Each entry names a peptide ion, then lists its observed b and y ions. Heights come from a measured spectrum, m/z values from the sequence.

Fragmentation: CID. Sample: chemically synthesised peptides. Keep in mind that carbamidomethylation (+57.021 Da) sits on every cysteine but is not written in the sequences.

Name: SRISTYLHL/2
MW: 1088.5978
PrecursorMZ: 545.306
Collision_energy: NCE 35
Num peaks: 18
244.140 17 b2
269.161 215 y2
273.156 1 b5(2+)
273.158 1 y4(2+)
323.682 1 y5(2+)
357.224 8 b3
367.198 1 y6(2+)
382.245 36 y3
411.229 9 b7(2+)
423.740 10 y7(2+)
444.257 11 b4
479.759 999 b8(2+)
646.356 8 y5
708.367 87 b6
733.388 13 y6
821.452 806 b7
846.472 37 y7
958.510 18 b8

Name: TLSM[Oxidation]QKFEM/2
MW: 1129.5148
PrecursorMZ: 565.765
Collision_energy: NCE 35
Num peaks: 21
215.139 231 b2
279.101 111 y2
302.171 44 b3
341.665 2 y5(2+)
353.184 29 b6(2+)
415.183 53 y6(2+)
426.169 125 y3
426.718 117 b7(2+)
449.206 40 b4
458.699 398 y7(2+)
491.239 991 b8(2+)
515.241 74 y8(2+)
554.264 92 y4
577.265 49 b5
682.323 107 y5
705.360 136 b6
829.358 112 y6
852.428 364 b7
916.390 999 y7
981.471 553 b8
1029.474 1 y8

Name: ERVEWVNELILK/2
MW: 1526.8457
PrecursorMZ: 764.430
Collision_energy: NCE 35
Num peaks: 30
260.197 217 y2
286.151 57 b2
373.281 96 y3
385.219 40 b3
400.208 17 b6(2+)
457.230 36 b7(2+)
486.365 260 y4
507.803 64 y8(2+)
514.262 321 b4
521.751 239 b8(2+)
572.324 4 y9(2+)
578.293 195 b9(2+)
615.408 53 y5
621.858 6 y10(2+)
634.835 71 b10(2+)
691.377 57 b11(2+)
699.909 710 y11(2+)
700.341 710 b5
729.451 118 y6
799.410 223 b6
828.519 49 y7
913.453 137 b7
1014.598 231 y8
1042.495 619 b8
1143.641 63 y9
1155.579 642 b9
1242.709 128 y10
1268.663 999 b10
1381.747 485 b11
1398.810 13 y11

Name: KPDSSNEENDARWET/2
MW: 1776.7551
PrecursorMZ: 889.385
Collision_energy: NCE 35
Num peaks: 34
341.182 80 b3
428.214 16 b4
435.187 11 y3
444.191 1 b8(2+)
446.201 5 y7(2+)
501.212 7 b9(2+)
515.246 28 b5
558.726 1 b10(2+)
575.244 4 y9(2+)
591.289 69 y4
594.244 10 b11(2+)
629.289 23 b6
632.265 1 y10(2+)
662.326 999 y5
672.295 113 b12(2+)
719.297 5 y12(2+)
758.332 88 b7
765.334 59 b13(2+)
777.353 65 y6
825.337 294 y14(2+)
829.856 431 b14(2+)
891.396 21 y7
1001.417 37 b9
1020.438 165 y8
1116.444 664 b10
1149.481 71 y9
1187.481 53 b11
1263.524 68 y10
1343.582 27 b12
1350.556 75 y11
1437.588 390 y12
1529.661 1 b13
1552.615 288 y13
1649.667 110 y14